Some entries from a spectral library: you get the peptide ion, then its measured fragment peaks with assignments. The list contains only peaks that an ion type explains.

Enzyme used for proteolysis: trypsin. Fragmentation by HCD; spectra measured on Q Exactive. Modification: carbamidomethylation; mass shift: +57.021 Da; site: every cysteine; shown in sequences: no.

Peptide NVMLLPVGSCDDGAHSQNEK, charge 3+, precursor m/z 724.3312
169.133, 532 internal PV-CO
183.149, 236 internal LP-CO
186.123, 999 a2
197.128, 229 internal PV
211.143, 169 internal LP
214.118, 728 b2
216.098, 182 internal SQ
217.137, 261 internal ML-CO
245.132, 290 internal ML
254.149, 170 internal PVG
258.145, 73 y2-H2O
317.162, 115 a3
341.179, 99 internal PVGS
345.159, 706 b3
390.199, 149 y3
458.243, 238 b4
605.288, 188 y5
616.241, 82 internal PVGSCD
702.772, 248 y13(2+)
742.347, 161 y6
752.312, 88 y14(2+)
791.835, 122 y15-H2O(2+)
792.324, 142 y15-NH3(2+)
800.835, 656 y15(2+)
857.377, 131 y16(2+)
870.400, 189 y8
985.433, 110 y9
1100.465, 93 y10
1404.544, 307 y13
Match probability: 99%

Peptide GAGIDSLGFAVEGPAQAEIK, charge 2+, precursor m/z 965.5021
143.118, 392 internal GI-CO
147.113, 211 y1
171.113, 190 internal GI
186.087, 275 b3
201.123, 124 internal SL
229.118, 139 internal ID
260.197, 232 y2
271.176, 473 a4
286.139, 303 internal GID
297.156, 217 internal PAQ
299.171, 185 b4
354.177, 157 internal GPAQ
355.159, 136 internal EGPA
357.177, 126 internal AGID
368.193, 233 internal PAQA
371.230, 132 y3-H2O
373.173, 143 internal GIDS
386.204, 130 a5
396.188, 169 b5-H2O
414.198, 187 b5
460.277, 354 y4
483.216, 266 b6-H2O
497.234, 130 internal PAQAE
501.230, 213 b6
588.336, 190 y5
596.305, 129 b7-H2O
653.326, 152 b8-H2O
756.429, 336 y7
813.446, 999 y8
924.478, 191 y9-H2O
942.488, 654 y9
1041.558, 509 y10
1112.595, 619 y11
1259.664, 275 y12
1316.685, 939 y13
1429.774, 150 y14
1516.803, 138 y15
1631.833, 140 y16
Match probability: 99%

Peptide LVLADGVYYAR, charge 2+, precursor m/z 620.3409
86.097, 999 imm(L/I)
136.075, 165 imm(Y)
157.133, 121 internal LA-CO
175.119, 158 y1
185.129, 98 internal LA
185.165, 717 a2
213.159, 507 b2
235.108, 31 internal YA
246.156, 32 y2
263.138, 39 internal VY
300.155, 39 internal LAD
326.244, 56 b3
409.217, 33 y3
572.282, 126 y4
671.350, 31 y5
728.371, 291 y6
843.398, 265 y7
914.435, 273 y8
1027.520, 323 y9
Match probability: 99%

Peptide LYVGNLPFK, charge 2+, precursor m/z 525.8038
84.081, 33 imm(K-NH3)
86.097, 784 imm(L/I)
87.056, 37 imm(N)
120.081, 53 imm(F)
129.102, 81 y1-H2O
130.086, 31 y1-NH3
136.076, 999 imm(Y)
147.113, 97 y1
172.071, 32 internal GN
217.134, 63 internal PF-CO
235.144, 63 internal YV-CO
245.128, 98 internal PF
249.159, 808 a2
263.138, 42 internal YV
271.140, 124 internal VGN
276.171, 16 y2-H2O
277.154, 232 b2
285.156, 28 internal GNL
294.181, 60 y2
373.224, 36 y3-H2O
384.224, 30 internal VGNL
391.233, 573 y3
504.316, 50 y4
618.364, 18 y5
675.382, 197 y6
774.450, 286 y7
937.512, 45 y8
Match probability: 99%